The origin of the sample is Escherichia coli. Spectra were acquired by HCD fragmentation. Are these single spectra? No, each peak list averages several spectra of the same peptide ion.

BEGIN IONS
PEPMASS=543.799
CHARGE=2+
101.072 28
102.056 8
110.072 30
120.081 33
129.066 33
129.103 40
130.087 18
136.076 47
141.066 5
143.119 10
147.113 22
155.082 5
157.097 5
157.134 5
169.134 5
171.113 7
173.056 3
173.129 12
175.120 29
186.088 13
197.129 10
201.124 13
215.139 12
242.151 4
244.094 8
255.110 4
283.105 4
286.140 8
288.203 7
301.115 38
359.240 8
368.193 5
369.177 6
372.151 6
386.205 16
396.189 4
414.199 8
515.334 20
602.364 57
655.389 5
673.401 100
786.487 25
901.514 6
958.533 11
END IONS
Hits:
1) GAGDIASGVALR (prob. 99%)
Calculated monoisotopic mass: 1085.5829 Da
Matched intensity: 66%
Species: Escherichia coli
Residues whose order the peaks leave open: G1-A2, G8-V9
Explained peaks: 101.072 a_2 | 129.066 b_2 | 129.103 GV-CO internal | 143.119 VA-CO internal | 157.097 GV internal | 171.113 VA internal | 173.056 GD internal | 175.120 y_1 | 186.088 b_3 | 244.094 AGD internal | 283.105 b_4-H2O | 286.140 GDI internal | 288.203 y_2 | 301.115 b_4 | 359.240 y_3 | 386.205 a_5 | 396.189 b_5-H2O | 414.199 b_5 | 515.334 y_5 | 602.364 y_6 | 655.389 y_7-H2O | 673.401 y_7 | 786.487 y_8 | 901.514 y_9 | 958.533 y_10